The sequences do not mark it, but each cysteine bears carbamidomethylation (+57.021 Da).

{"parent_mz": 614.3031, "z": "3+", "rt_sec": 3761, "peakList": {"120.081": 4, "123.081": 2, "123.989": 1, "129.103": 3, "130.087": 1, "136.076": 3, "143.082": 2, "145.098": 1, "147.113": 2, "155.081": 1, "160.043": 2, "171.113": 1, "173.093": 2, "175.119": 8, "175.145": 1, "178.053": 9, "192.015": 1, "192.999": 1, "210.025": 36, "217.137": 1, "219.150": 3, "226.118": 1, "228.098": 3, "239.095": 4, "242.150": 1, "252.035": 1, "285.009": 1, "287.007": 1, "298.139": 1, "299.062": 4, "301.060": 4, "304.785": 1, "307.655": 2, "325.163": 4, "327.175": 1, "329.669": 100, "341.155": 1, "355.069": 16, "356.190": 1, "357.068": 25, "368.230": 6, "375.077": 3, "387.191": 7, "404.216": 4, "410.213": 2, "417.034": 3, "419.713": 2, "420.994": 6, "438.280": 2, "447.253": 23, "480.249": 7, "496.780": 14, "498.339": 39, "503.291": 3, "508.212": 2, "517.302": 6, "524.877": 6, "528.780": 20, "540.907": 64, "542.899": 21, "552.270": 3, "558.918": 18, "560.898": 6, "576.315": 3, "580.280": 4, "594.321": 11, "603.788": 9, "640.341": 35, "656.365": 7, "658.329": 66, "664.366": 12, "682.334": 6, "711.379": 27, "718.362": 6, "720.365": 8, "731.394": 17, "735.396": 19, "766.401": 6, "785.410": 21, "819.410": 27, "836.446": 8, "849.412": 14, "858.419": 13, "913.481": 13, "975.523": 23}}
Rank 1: ARPLSDAM(ox)M(ox)TAFLQEK
Chance of being right: 99%
Monoisotopic mass: 1839.8859 Da; Intensity explained: 20%; Protein's organism: Chlamydomonas reinhardtii; Neutral mass: 1839.887 Da; Residues whose order the peaks leave open: A1-L4, S5-D6, Q14-E15
Ions assigned:
b6 640.341
b7 711.379
y7-17 819.410
y6 735.396
b8 858.419
y5 664.366
y7 836.446
y3-17 387.191
y4 517.302
y3 404.216
imm F 120.081
y1-18 129.103
y1 147.113
b4 438.280
y7-17^2 410.213
b7^2 356.190
y1-17 130.087

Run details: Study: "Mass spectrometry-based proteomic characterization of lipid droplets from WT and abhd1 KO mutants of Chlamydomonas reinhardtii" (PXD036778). The origin of the sample is Chlamydomonas reinhardtii. Sample conditions: material: isolated lipid droplets; treatment: nitrogen starvation; genotype: abhd1-1 knockout. Proteins were cut into peptides with trypsin. Instrument: Q Exactive HF.